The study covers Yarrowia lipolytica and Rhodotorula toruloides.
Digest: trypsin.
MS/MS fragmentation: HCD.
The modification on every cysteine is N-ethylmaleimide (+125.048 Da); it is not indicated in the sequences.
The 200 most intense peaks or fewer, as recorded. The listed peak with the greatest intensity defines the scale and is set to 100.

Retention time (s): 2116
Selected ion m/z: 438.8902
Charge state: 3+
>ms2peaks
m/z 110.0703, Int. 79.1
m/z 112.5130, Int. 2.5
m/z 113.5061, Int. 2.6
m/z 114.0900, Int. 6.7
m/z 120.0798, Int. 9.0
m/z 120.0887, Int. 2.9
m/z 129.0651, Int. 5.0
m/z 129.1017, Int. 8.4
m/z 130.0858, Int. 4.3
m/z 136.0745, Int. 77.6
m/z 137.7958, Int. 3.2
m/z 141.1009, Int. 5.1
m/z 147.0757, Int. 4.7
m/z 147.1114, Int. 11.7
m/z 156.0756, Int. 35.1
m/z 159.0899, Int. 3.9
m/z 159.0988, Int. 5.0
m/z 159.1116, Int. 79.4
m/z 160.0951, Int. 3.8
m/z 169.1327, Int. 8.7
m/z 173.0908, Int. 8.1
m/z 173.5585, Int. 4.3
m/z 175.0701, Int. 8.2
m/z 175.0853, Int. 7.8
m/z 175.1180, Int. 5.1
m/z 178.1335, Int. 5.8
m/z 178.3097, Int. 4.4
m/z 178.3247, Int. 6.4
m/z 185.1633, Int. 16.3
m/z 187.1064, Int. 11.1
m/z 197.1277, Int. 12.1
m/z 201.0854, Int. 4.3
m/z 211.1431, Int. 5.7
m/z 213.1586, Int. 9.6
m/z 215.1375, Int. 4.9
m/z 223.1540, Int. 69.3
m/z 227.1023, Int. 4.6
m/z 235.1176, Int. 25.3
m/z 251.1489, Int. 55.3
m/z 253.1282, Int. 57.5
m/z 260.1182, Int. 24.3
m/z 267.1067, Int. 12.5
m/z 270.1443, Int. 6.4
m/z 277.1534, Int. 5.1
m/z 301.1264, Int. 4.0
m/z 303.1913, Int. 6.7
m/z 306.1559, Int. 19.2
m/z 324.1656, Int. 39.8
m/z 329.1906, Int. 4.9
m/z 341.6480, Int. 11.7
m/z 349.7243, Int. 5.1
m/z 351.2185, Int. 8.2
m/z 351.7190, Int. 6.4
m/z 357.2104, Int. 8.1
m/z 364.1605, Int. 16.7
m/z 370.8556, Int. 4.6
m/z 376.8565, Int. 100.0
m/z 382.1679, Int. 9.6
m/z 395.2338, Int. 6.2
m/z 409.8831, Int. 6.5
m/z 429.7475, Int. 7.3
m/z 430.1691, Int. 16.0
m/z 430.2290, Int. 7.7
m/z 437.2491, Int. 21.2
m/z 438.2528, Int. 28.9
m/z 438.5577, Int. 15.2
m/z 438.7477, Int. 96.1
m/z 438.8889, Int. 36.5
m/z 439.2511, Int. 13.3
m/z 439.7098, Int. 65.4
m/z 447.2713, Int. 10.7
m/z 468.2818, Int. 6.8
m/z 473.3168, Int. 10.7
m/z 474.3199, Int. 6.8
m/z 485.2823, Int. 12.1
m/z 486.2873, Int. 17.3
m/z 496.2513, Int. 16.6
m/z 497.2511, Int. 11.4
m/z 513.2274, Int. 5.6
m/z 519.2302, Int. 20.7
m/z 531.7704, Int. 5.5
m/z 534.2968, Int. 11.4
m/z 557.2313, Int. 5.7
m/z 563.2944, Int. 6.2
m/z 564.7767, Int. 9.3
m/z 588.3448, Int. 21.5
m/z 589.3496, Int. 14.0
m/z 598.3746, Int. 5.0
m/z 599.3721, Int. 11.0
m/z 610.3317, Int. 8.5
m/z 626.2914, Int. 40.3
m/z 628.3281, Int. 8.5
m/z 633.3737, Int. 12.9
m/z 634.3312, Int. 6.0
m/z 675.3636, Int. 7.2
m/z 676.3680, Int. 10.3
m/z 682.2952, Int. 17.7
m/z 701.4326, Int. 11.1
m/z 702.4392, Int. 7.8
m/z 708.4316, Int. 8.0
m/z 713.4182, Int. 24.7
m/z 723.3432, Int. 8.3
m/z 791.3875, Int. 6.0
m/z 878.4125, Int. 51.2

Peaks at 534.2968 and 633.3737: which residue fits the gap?
With a residue mass of 99.0684, valine (V) matches the gap of 99.0769.

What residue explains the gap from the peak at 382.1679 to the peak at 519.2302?
The residue mass of histidine (H) is 137.0589, which matches the gap of 137.0623.

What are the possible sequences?
1) SVHIPVYHEPH 0.99

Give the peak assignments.
156.0756  y1 +H
253.1282  y2 +P
382.1679  y3 +E
519.2302  y4 +H
260.1182  y4++
682.2952  y5 +Y
341.6480  y5++
878.4125  y7 +PV
496.2513  y8++ +I
564.7767  y9++ +H
376.8565  y9+++
187.1064  b2 +SV
324.1656  b3 +H
437.2491  b4 +I
534.2968  b5 +P
633.3737  b6 +V
531.7704  b9++ +YHE
235.1176  y2-H2O
364.1605  y3-H2O
306.1559  b3-H2O
159.1116  a2
438.8889  prec+++
169.1327  int. PV-CO
197.1277  int. PV
211.1431  int. IP
223.1540  int. HI-CO
227.1023  int. EP
251.1489  int. HI
267.1067  int. HE
301.1264  int. YH
430.1691  int. YHE
447.2713  int. VHIP
497.2511  int. PVYH
626.2914  int. PVYHE
723.3432  int. PVYHEP
110.0703  H immonium
136.0745  Y immonium